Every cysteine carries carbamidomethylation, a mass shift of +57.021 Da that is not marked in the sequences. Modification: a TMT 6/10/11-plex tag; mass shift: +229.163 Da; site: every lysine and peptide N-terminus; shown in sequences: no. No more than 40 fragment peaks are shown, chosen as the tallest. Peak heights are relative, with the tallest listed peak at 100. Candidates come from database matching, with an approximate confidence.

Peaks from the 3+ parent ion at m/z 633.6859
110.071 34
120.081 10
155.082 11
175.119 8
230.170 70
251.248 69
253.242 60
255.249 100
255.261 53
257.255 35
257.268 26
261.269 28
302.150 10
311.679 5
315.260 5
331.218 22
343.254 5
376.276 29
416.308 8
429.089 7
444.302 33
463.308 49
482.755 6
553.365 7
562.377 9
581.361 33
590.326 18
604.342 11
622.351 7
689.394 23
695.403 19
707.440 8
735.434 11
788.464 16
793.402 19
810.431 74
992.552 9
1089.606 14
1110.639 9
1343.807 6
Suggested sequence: TIHNDPGFVVTLSNR, probability 0.90
PTMs: only the fixed ones
Bonds covered: 11 of 14
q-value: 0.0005
Order taken from the database: T11-N14
Identified fragments:
  810.43 b5
  230.17 whole tag
  110.07 imm. H
  444.30 b2
  581.36 b3
  689.39 y6
  331.22 b1
  793.40 b5-17
  695.40 b4
  590.33 y5
  788.46 y7
  1089.61 y10
  120.08 imm. F
  302.15 internal-PGF
  992.55 y9
  175.12 y1
  416.31 a2
  553.37 a3
  482.76 b7(2+)

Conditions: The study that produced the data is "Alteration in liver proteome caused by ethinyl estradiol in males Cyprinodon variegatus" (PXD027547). Derived from Cyprinodon variegatus. Peptides were generated by digestion with trypsin. Source instrument: LTQ Orbitrap Elite.